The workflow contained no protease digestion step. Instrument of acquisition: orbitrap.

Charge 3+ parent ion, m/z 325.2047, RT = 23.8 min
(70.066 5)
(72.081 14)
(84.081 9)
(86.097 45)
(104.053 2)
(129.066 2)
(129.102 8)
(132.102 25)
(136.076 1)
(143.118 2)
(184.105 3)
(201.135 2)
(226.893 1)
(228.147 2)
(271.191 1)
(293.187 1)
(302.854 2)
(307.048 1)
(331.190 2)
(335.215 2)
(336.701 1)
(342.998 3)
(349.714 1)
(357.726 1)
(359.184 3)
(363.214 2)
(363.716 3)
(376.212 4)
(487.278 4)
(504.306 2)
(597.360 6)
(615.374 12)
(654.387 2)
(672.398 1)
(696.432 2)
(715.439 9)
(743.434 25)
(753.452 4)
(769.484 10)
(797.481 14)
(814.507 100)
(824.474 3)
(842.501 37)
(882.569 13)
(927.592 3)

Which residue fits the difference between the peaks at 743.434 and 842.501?
For a gap of 99.067, the match is valine (V), with residue mass 99.068.

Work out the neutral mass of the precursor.
The m/z less the proton mass (1.00728), all multiplied by 3, is 972.592 Da.

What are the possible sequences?
1. RAMKKGAVL - very high, 99%

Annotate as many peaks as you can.
72.081: imm(V) | 84.081: imm(K-NH3) | 86.097: imm(L/I) | 104.053: imm(M) | 129.066: int. GA | 132.102: y1 | 228.147: b2 | 331.190: a3 | 336.701: b6++ | 359.184: b3 | 363.214: b7-H2O++ | 487.278: b4 | 597.360: b5-H2O | 615.374: b5 | 654.387: b6-H2O | 672.398: b6 | 715.439: a7 | 743.434: b7 | 814.507: a8 | 842.501: b8

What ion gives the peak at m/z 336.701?
For m/z 336.701, the assignment is b6++: the first 6 residues (RAMKKG), charge 2+.